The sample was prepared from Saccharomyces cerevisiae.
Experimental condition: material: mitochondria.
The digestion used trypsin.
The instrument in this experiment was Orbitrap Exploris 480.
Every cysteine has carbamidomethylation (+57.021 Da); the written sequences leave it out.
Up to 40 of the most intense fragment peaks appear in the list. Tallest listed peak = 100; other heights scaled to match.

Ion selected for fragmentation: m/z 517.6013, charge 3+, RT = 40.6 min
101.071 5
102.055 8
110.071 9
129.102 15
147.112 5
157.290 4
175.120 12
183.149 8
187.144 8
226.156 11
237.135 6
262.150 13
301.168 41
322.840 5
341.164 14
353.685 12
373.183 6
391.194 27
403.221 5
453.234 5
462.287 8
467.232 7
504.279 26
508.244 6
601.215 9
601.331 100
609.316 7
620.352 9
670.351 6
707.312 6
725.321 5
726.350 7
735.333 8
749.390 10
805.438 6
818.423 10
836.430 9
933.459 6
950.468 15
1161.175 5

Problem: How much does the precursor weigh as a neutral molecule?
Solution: 1549.782 Da, the result of (m/z minus 1.00728) times 3.

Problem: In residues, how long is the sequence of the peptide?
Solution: It contains 14 residues.

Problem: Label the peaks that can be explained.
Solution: 175.120 y1 +R | 262.150 y2 +S | 391.194 y3 +E | 504.279 y4 +I | 601.331 y5 +P | 301.168 y5 2+ | 226.156 b2 +KP | 462.287 b4 +HV | 620.352 b6 +AS | 749.390 b7 +E | 836.430 b8 +S | 950.468 b9 +N | 373.183 y3-H2O | 818.423 b8-H2O | 933.459 b9-NH3 | 467.232 b9-NH3 2+ | 237.135 int. HV | 102.055 immonium E | 110.071 immonium H

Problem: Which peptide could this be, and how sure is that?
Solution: KPHVASESNPIESR (near certain)

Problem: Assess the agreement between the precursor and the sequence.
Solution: m/z calculated: 517.6022. Resulting error: -1.8 ppm.

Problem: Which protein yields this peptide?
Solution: Heme A synthase COX15 (COX15, P40086), residues 66 to 79.